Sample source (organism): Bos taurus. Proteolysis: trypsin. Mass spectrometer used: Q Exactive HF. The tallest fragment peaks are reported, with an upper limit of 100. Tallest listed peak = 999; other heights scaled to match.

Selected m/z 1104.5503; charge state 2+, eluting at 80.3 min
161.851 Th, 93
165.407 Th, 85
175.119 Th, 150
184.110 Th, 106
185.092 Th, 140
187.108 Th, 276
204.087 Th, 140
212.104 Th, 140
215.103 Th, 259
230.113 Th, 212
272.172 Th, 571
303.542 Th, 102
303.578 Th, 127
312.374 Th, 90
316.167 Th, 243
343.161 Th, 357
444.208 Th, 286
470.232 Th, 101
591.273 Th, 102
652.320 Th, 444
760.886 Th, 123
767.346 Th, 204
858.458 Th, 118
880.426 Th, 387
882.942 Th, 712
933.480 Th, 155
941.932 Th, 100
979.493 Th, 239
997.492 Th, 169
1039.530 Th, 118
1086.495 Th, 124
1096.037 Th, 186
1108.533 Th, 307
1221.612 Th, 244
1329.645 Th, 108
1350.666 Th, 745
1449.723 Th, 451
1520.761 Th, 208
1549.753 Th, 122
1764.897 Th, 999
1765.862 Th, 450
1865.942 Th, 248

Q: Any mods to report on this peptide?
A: None.

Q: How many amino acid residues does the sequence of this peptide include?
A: Peptide length = 19 residues.

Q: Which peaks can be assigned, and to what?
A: 175.119 y(1) | 187.108 a(2) | 212.104 int QT-18 | 215.103 b(2) | 230.113 int QT | 272.172 y(2) | 316.167 int PFA | 343.161 b(3) | 444.208 b(4) | 652.320 y(5) | 760.886 y(13)^2+ | 767.346 y(6) | 880.426 y(7) | 882.942 y(15)^2+ | 933.480 y(16)^2+ | 979.493 y(8) | 997.492 y(17)^2+ | 1096.037 precursor-17^2+ | 1108.533 y(9) | 1221.612 y(10) | 1350.666 y(11) | 1449.723 y(12) | 1520.761 y(13) | 1764.897 y(15) | 1865.942 y(16)

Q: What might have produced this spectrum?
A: DVQTPFAVELEVLDNHEPR - 99%

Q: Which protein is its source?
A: ACOT2 protein (ACOT2, A6QQA9), residues 140 to 158.

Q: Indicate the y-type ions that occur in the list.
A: y1, y2, y5, y6, y7, y8, y9, y10, y11, y12, y13, y15, y16 and y17.

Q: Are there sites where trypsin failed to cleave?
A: Zero.

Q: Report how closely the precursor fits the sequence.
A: The calculated m/z is 1104.5502, so the error is +0.1 ppm.